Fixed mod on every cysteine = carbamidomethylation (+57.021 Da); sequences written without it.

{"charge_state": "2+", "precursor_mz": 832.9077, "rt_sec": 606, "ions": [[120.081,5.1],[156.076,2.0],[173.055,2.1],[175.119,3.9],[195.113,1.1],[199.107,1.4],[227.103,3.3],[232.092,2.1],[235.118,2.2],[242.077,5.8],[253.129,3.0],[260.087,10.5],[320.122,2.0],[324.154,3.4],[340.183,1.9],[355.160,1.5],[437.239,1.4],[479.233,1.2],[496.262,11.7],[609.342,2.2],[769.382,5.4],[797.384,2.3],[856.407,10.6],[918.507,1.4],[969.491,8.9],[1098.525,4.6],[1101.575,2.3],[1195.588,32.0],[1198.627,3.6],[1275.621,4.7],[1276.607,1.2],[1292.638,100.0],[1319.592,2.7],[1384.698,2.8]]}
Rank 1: DGSLPPELSCIPSHR
Match confidence: 0.99
Modified residues: only the fixed ones | Theoretical neutral mass: 1663.7988 Da | Precursor error: +1.2 ppm | Share of listed intensity explained: 88% | Cleavages seen: 11 of 14
Assigned peaks:
m/z 173.055: b2
m/z 175.119: y1
m/z 195.113: internal PP
m/z 199.107: internal PE-CO
m/z 227.103: internal PE
m/z 232.092: a3
m/z 242.077: b3-H2O
m/z 260.087: b3
m/z 324.154: internal PPE
m/z 340.183: internal PEL
m/z 355.160: b4-H2O
m/z 437.239: internal LPPE
m/z 479.233: y4-NH3
m/z 496.262: y4
m/z 609.342: y5
m/z 769.382: y6
m/z 856.407: y7
m/z 969.491: y8
m/z 1098.525: y9
m/z 1195.588: y10
m/z 1275.621: y11-NH3
m/z 1292.638: y11

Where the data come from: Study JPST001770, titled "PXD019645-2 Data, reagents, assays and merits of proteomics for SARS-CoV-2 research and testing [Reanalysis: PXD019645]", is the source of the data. Protease: trypsin. The spectra were recorded on Orbitrap Fusion Lumos.